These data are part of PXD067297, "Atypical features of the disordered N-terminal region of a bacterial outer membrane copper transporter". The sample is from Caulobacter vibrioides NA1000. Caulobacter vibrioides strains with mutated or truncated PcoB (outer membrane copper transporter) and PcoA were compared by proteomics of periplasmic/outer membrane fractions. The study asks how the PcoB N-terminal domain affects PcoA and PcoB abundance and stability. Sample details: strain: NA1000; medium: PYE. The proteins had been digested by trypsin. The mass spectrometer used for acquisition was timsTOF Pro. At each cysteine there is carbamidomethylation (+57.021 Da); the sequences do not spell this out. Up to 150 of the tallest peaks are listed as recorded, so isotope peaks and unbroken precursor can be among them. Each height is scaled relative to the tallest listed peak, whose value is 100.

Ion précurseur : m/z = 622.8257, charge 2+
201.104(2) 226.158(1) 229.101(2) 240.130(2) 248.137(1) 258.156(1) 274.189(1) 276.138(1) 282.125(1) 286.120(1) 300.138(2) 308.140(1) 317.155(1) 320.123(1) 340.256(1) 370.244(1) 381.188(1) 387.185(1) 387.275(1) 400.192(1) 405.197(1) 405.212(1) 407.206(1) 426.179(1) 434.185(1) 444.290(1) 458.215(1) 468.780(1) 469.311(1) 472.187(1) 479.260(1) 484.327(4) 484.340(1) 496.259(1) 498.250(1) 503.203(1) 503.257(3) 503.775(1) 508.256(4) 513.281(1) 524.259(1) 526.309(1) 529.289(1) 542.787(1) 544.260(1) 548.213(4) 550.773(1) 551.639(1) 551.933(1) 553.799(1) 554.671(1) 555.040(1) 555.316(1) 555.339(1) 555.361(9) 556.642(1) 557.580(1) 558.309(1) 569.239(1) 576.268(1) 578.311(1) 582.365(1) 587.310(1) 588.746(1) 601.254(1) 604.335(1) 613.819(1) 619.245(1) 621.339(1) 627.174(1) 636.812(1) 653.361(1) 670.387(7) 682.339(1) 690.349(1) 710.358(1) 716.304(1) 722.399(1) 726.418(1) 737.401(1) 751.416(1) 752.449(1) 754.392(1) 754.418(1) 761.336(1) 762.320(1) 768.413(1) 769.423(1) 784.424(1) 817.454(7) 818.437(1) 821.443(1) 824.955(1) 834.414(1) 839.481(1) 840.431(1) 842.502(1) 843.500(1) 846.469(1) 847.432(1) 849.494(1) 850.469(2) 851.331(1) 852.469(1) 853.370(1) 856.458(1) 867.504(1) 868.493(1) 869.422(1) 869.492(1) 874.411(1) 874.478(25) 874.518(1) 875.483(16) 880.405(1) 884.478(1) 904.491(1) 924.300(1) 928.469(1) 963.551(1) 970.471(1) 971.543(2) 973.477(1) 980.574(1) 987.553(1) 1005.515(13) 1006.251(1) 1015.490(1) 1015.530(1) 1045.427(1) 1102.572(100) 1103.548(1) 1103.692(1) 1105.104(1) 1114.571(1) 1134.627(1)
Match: AAPMGFDAPIVR (almost certain, 99%)
PTMs: none | Molecular formula: C56H89N15O15S | Theoretical neutral mass: 1243.6383 Da | Backbone bonds with an ion: 10 of 11 | Source protein: histidine kinase (CCNA_03675, A0A0H3CCT3) | Location: 582-593 | Species: Caulobacter vibrioides
Peak labels: int PM-CO = 201.10 | int PM = 229.10 | b3 = 240.13 | y2 = 274.19 | int PMG = 286.12 | int APM = 300.14 | int GFD = 320.12 | y3-NH3 = 370.24 | y3 = 387.28 | y4 = 484.33 | y9^2+ = 503.26 | y10-H2O^2+ = 542.79 | int PMGFD = 548.21 | y5 = 555.36 | y11^2+ = 587.31 | parent-H2O^2+ = 613.82 | y6-NH3 = 653.36 | y6 = 670.39 | b8 = 761.34 | y7 = 817.45 | y8-H2O = 856.46 | y8 = 874.48 | y8 isotope = 875.48 | y9 = 1005.52 | y10 = 1102.57